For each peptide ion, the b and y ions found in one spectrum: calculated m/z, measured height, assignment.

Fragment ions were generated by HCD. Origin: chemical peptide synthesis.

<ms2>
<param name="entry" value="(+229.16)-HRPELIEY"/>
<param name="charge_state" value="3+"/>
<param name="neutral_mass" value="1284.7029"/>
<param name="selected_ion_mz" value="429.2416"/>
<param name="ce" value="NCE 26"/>
<mz>182.081 367.229 375.216 431.758 488.301 523.330 552.822 749.426 862.510 975.594</mz>
<RelativeIntensity>30 1 16 42 50 2 100 2 5 1</RelativeIntensity>
<ion>"y1" "b1" "b4²⁺" "b5²⁺" "b6²⁺" "b2" "b7²⁺" "b4" "b5" "b6"</ion>
</ms2>

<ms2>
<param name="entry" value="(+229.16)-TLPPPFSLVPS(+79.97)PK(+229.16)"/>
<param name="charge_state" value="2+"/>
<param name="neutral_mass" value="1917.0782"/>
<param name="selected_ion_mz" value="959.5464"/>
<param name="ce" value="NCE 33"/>
<mz>331.218 376.276 444.302 473.328 541.355 638.407 737.380 737.899 882.529 969.561 1082.645 1181.713 1474.791</mz>
<RelativeIntensity>25 12 100 90 9 4 28 17 4 6 13 32 4</RelativeIntensity>
<ion>"b1" "y1" "b2" "y2" "b3" "b4" "y4" "y11²⁺" "b6" "b7" "b8" "b9" "y11"</ion>
</ms2>

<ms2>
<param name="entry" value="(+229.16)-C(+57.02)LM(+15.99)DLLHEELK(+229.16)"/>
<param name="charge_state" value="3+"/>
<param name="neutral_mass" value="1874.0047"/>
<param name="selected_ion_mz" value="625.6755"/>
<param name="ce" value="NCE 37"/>
<mz>245.184 376.276 390.201 442.756 489.360 499.298 503.285 555.840 564.791 618.402 629.312 650.320 693.833 747.445 765.347 878.431 884.504 991.515 997.588</mz>
<RelativeIntensity>2 75 9 78 54 5 19 4 10 72 11 4 5 100 54 41 40 39 7</RelativeIntensity>
<ion>"y2²⁺" "y1" "b1" "y5²⁺" "y2" "y6²⁺" "b2" "y7²⁺" "b7²⁺" "y3" "b8²⁺" "b3" "b9²⁺" "y4" "b4" "b5" "y5" "b6" "y6"</ion>
</ms2>

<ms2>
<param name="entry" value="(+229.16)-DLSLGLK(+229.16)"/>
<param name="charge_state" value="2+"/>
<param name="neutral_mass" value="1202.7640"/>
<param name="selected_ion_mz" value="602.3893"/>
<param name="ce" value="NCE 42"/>
<mz>345.197 376.276 430.294 458.281 489.360 545.313 546.381 658.397 659.465 715.419 746.497 828.503 859.581</mz>
<RelativeIntensity>100 55 23 37 18 63 51 25 22 46 29 15 22</RelativeIntensity>
<ion>"b1" "y1" "y6²⁺" "b2" "y2" "b3" "y3" "b4" "y4" "b5" "y5" "b6" "y6"</ion>
</ms2>

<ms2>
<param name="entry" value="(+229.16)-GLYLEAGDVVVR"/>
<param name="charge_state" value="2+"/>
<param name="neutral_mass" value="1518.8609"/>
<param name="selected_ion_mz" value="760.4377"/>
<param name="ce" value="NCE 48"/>
<mz>175.119 274.187 287.192 373.256 400.276 472.324 563.339 587.351 644.373 676.423 715.410 805.466 844.452 876.503 933.524 957.536 1048.551 1120.600</mz>
<RelativeIntensity>100 12 72 6 64 59 76 3 4 36 14 34 2 7 4 2 34 4</RelativeIntensity>
<ion>"y1" "y2" "b1" "y3" "b2" "y4" "b3" "y5" "y6" "b4" "y7" "b5" "y8" "b6" "b7" "y9" "b8" "y10"</ion>
</ms2>